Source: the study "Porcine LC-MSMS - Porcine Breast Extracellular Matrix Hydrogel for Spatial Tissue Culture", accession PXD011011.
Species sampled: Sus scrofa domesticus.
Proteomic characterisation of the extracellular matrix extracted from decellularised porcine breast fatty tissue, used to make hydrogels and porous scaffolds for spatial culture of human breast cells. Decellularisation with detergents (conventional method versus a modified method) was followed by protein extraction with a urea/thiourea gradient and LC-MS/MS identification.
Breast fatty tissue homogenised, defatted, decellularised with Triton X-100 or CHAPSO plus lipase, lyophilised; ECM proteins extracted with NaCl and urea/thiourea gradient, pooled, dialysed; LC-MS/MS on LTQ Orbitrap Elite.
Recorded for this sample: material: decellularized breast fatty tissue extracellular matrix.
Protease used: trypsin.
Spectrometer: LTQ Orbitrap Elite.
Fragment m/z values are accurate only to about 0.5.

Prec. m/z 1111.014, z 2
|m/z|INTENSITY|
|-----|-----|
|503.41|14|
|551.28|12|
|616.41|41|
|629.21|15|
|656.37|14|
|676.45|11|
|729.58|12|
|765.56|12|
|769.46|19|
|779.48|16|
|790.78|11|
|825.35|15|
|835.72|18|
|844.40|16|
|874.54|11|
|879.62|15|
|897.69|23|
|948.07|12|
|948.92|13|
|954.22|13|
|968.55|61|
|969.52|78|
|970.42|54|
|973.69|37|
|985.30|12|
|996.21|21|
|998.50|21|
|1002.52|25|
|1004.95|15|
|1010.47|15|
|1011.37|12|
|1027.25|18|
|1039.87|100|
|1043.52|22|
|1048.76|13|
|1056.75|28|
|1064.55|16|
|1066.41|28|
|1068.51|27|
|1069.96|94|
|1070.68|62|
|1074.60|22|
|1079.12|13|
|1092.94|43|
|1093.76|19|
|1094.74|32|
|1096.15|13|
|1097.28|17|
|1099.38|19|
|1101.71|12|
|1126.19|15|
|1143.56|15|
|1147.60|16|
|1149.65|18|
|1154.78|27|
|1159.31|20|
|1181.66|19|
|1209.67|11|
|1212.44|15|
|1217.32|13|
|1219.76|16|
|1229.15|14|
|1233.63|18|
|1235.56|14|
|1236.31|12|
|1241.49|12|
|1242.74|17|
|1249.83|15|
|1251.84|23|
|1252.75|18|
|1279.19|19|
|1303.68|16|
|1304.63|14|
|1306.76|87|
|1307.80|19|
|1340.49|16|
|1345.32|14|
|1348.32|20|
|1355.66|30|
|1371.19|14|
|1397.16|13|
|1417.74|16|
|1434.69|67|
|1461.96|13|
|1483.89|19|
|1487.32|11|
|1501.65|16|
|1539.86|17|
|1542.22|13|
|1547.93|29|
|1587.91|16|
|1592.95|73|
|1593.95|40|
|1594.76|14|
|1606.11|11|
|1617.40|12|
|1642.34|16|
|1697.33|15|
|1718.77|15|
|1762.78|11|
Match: ETDISQIQGEM(ox)EDIIQEAR
Est. probability: 99%
Other possibilities: none
Elemental formula: C90H149N25O38S; Calculated monoisotopic mass: 2220.0216 Da; Explained intensity: 21%; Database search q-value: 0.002; Precursor neutral mass: 2220.013 Da
Peak labels: 1306.76 = y11 | 1434.69 = y12 | 616.41 = y5 | 973.69 = y8 | 1547.93 = y13 | 897.69 = b8-H2O | 996.21 = y17 2+ | 1307.80 = y11 iso1 | 769.46 = b7-H2O | 844.40 = y7 | 1587.91 = b14-H2O | 1718.77 = b15 | 1249.83 = y10 | 656.37 = b6-H2O | 503.41 = y4 | 729.58 = y6 | 1101.71 = b10 | 1762.78 = y15